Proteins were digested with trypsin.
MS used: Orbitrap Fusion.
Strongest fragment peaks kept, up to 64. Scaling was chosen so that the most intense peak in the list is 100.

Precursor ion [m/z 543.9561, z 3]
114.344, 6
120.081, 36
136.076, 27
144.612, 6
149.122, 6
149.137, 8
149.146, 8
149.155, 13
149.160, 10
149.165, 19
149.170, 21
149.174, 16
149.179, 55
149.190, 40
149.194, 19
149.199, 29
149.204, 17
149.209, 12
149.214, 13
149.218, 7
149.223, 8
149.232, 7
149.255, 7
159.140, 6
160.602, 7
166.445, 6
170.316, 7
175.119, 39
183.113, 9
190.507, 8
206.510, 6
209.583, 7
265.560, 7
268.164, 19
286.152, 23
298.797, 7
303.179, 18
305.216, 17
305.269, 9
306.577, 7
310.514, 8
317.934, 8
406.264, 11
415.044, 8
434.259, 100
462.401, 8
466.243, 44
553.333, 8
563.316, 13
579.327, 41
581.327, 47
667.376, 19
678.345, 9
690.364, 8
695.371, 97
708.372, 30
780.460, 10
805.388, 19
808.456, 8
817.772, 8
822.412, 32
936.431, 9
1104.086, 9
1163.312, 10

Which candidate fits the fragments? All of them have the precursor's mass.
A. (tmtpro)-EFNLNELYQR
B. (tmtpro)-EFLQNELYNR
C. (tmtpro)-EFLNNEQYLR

The answer is A.

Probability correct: 0.99
Ions assigned: y(1) (175.119); y(2) (303.179); y(3) (466.243); y(4) (579.327); y(5) (708.372); y(6) (822.412); b(1) (434.259); b(2) (581.327); b(3) (695.371); b(4) (808.456); y(2)-17 (286.152); y(5)-18 (690.364); y(6)-17 (805.388); b(2)-18 (563.316); b(3)-17 (678.345); a(1) (406.264); a(2) (553.333); a(3) (667.376); a(4) (780.460); immonium F (120.081); immonium Y (136.076); intact tag (305.216)